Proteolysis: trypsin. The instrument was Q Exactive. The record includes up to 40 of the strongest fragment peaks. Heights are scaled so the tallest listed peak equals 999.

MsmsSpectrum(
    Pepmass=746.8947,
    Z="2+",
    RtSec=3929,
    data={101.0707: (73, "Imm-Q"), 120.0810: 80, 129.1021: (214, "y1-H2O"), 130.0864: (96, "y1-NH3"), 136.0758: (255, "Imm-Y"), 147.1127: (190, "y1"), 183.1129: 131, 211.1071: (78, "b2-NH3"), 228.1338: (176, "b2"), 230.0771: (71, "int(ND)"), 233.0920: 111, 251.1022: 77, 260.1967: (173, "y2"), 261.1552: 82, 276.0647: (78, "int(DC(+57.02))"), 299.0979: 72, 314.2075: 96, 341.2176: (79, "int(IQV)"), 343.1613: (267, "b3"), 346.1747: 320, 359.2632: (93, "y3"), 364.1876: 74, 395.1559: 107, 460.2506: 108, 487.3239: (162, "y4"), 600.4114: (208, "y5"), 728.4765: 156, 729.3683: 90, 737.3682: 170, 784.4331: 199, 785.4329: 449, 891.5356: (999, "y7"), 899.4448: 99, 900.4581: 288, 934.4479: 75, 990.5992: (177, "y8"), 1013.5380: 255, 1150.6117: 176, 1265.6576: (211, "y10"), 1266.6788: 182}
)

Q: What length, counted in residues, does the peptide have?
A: Number of residues: 12.

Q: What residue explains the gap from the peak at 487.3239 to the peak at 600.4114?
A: Difference 113.0875, in line with leucine or isoleucine (L/I) (residue mass 113.0841).

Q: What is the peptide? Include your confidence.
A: LNDC(+57.02)VYQIQVLK
Confidence: 99%
Close rivals: none

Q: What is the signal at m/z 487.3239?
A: What appears at m/z 487.3239 is y4, namely the last 4 residues (QVLK), charge 1+.